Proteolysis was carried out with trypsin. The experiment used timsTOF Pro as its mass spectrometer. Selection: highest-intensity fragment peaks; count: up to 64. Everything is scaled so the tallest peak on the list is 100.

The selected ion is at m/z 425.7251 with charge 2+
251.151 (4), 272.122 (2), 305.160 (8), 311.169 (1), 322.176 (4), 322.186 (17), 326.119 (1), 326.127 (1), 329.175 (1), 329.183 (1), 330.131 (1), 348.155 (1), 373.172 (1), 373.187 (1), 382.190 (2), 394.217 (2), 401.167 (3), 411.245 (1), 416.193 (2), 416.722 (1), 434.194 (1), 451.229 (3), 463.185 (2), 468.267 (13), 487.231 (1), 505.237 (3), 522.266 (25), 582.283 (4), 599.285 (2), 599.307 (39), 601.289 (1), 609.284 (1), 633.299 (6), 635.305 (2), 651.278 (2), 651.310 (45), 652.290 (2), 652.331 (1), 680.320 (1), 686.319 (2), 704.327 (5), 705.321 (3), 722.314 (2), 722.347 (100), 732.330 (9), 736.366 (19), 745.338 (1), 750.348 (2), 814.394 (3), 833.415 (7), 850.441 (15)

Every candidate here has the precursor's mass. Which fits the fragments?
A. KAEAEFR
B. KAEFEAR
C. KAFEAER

A fits best. b and y ions matched in the spectrum: 6 for A, 4 for B and 2 for C.

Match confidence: firm, 99%
Annotated peaks: 322.186 (y(2)+), 451.229 (y(3)+), 522.266 (y(4)+), 651.310 (y(5)+), 722.347 (y(6)+), 329.183 (b(3)+), 305.160 (y(2)-NH3+), 505.237 (y(4)-NH3+), 633.299 (y(5)-H2O+), 704.327 (y(6)-H2O+), 705.321 (y(6)-NH3+), 311.169 (b(3)-H2O+), 416.722 (p-H2O++), 850.441 (p+), 272.122 (int(AEA)), 330.131 (int(EAE)), 348.155 (int(AEF)), 401.167 (int(AEAE))